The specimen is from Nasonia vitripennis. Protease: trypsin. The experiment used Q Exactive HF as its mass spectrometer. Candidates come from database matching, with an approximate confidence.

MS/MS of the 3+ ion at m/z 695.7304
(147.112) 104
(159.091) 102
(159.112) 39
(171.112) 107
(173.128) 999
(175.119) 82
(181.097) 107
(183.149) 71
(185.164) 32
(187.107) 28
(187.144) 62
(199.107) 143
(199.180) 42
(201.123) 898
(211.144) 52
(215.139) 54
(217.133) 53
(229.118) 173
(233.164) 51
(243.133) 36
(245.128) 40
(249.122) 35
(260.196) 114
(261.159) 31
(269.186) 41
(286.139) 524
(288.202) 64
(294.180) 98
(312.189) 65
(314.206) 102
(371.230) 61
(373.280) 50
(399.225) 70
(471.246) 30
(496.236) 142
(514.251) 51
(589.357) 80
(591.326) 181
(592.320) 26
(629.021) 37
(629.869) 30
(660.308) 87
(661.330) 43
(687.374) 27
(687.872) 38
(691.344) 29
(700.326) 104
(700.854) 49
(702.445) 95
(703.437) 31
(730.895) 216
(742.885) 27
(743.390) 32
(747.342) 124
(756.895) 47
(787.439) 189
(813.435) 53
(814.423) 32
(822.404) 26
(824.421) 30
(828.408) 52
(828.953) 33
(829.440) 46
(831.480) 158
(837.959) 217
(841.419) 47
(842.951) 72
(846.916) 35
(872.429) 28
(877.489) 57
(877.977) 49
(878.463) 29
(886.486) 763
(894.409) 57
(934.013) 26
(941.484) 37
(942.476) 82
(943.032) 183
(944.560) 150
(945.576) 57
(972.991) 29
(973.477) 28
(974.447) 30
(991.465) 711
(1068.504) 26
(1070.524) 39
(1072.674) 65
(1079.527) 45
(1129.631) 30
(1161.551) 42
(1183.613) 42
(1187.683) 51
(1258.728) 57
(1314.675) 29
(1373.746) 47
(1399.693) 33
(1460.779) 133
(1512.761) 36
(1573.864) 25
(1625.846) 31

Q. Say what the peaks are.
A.
147.112  y1 +K
260.196  y2 +L
373.280  y3 +L
187.144  y3^2+
589.357  y5 +SE
702.445  y6 +L
831.480  y7 +E
944.560  y8 +L
1072.674  y9 +K
1187.683  y10 +D
1258.728  y11 +A
629.869  y11^2+
1373.746  y12 +D
687.374  y12^2+
1460.779  y13 +S
730.895  y13^2+
1573.864  y14 +I
787.439  y14^2+
837.959  y15^2+ +T
886.486  y16^2+ +P
591.326  y16^3+
943.032  y17^2+ +L
629.021  y17^3+
201.123  b2 +SI
314.206  b3 +L
828.953  y15-18^2+
829.440  y15-17^2+
877.489  y16-18^2+
877.977  y16-17^2+
934.013  y17-18^2+
173.128  a2
171.112  int. PT-28
181.097  int. PT-18
183.149  int. LP-28
199.107  int. PT
211.144  int. LP
215.139  int. TI
243.133  int. LE
294.180  int. LPT-18
312.189  int. LPT
371.230  int. KLE
399.225  int. PTIS
514.251  int. PTISD
687.872  y12^2+ isotope

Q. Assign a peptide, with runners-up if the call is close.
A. SILPTISDADKLELSELLK
Assignment confidence: confident, 99%